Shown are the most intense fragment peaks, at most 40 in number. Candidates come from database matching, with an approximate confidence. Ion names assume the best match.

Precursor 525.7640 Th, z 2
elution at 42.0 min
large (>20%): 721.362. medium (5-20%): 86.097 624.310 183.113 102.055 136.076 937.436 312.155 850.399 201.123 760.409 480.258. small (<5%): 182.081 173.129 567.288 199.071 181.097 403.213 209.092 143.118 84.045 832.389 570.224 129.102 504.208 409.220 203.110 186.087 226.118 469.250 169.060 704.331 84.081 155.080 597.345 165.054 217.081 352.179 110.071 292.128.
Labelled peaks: 721.362: y7; 86.097: Imm-L/I; 624.310: y6; 183.113: b2-H2O; 102.055: Imm-E; 136.076: Imm-Y; 937.436: y9; 312.155: b3-H2O; 850.399: y8; 201.123: b2; 480.258: y4; 182.081: y1; 173.129: a2; 567.288: y5; 199.071: int SE-H2O; 84.045: Imm-E-H2O; 832.389: y8-H2O; 409.220: y3; 469.250: int PGSAR; 704.331: y7-NH3; 155.080: int PG; 217.081: int SE; 352.179: y7-H2O^2
Match: LSEPGSARAY (99%)
Calculated monoisotopic mass: 1049.5142 Da
Backbone bonds with an ion: 8 of 9
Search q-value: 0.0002
Organism: Homo sapiens

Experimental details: Material from Homo sapiens was analysed. The sample: extract: MHC class I immunoprecipitated peptides. There was no protease digestion in this experiment. Which instrument? orbitrap.